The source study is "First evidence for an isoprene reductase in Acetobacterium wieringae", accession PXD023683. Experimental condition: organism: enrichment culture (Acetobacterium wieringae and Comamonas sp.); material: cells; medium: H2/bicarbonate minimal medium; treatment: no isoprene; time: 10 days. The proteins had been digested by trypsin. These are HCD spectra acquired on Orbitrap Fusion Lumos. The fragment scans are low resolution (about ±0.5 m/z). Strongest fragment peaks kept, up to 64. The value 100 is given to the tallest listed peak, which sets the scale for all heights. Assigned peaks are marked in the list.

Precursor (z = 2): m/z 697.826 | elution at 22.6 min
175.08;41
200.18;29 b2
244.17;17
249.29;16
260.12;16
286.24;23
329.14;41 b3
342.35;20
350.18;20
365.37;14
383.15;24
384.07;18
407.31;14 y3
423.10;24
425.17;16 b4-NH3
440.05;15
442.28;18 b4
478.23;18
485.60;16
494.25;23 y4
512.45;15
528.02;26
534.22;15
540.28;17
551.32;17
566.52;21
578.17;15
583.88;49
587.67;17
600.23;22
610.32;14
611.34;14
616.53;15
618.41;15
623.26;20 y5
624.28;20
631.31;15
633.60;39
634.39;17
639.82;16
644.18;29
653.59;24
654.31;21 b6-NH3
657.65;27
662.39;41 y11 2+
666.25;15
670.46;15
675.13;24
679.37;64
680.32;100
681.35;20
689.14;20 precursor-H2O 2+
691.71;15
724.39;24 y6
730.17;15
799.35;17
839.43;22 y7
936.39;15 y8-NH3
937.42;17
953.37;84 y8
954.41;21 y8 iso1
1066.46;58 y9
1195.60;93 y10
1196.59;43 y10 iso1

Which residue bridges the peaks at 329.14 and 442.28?
Gap: 113.14 | Match: leucine or isoleucine (L/I) | Residue mass: 113.08

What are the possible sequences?
AKELNDTESMEK [almost certain, 99%]